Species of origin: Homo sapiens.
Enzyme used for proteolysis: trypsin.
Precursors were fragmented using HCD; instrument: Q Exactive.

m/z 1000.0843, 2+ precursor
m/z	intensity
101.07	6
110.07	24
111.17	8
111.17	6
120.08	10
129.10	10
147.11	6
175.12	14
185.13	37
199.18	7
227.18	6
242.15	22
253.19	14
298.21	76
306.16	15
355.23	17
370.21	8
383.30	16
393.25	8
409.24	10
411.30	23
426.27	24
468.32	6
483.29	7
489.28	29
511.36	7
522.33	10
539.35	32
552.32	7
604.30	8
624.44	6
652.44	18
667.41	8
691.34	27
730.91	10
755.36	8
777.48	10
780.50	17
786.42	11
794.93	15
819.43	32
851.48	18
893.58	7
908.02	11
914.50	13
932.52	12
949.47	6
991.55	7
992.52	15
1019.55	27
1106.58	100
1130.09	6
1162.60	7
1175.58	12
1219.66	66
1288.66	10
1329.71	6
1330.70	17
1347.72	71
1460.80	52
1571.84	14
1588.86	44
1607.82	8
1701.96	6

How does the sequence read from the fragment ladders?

With m/z 1000.0843 and charge 2+, the precursor has a neutral mass of 1998.154 Da.

y ladder from the C-terminus, baseline water + proton = 19.018:
y1 175.12: +156.10 = R
y? 489.28: +314.16 = a gap that could be K + W
y? 604.30: +115.02 = D
y? 691.34: +87.04 = S
y? 819.43: +128.09 = K
y? 932.52: +113.09 = L/I
y? 1019.55: +87.03 = S
y? 1106.58: +87.03 = S
y? 1219.66: +113.08 = L/I
y? 1347.72: +128.06 = Q
y? 1460.80: +113.08 = L/I
y? 1588.86: +128.06 = Q
y? 1701.96: +113.10 = L/I
MH+ minus the last y ion: 297.20 = an open gap

b series from the N-terminal end, starting value H+ (1.007):
b2 185.13: +184.12 = a gap that could be A + L/I
b3 298.21: +113.08 = L/I
b4 411.30: +113.09 = L/I
b5 539.35: +128.05 = Q
b6 652.44: +113.09 = L/I
b7 780.50: +128.06 = Q
b8 893.58: +113.08 = L/I

These singly charged ions give only part of the sequence: [184.12 Da]LLQLQLSSLKSD[314.16 Da]R. Mass does not tell L from I, so L stands for either.

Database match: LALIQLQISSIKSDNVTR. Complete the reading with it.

LA accounts for the 184.12 gap (calc. 184.121).
NVT accounts for the 314.16 gap (calc. 314.159).
Calculated mass 1998.147 Da; observed 1998.154 Da.

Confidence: 99%
Labelled peaks:
175.12 y1 +R
489.28 y4 +NVT
604.30 y5 +D
691.34 y6 +S
819.43 y7 +K
932.52 y8 +I
1019.55 y9 +S
1106.58 y10 +S
1219.66 y11 +I
1347.72 y12 +Q
1460.80 y13 +L
730.91 y13(2+)
1588.86 y14 +Q
794.93 y14(2+)
1701.96 y15 +I
851.48 y15(2+)
908.02 y16(2+) +L
185.13 b2 +LA
298.21 b3 +L
411.30 b4 +I
539.35 b5 +Q
652.44 b6 +L
780.50 b7 +Q
893.58 b8 +I
914.50 y8-18
1329.71 y12-18
1330.70 y12-17
1571.84 y14-17
786.42 y14-17(2+)
522.33 b5-17
383.30 a4
511.36 a5
624.44 a6
199.18 int. LI-28
227.18 int. LI
242.15 int. IQ
355.23 int. LIQ
370.21 int. QLQ
426.27 int. ALIQ
468.32 int. LIQL
483.29 int. IQLQ
101.07 immonium Q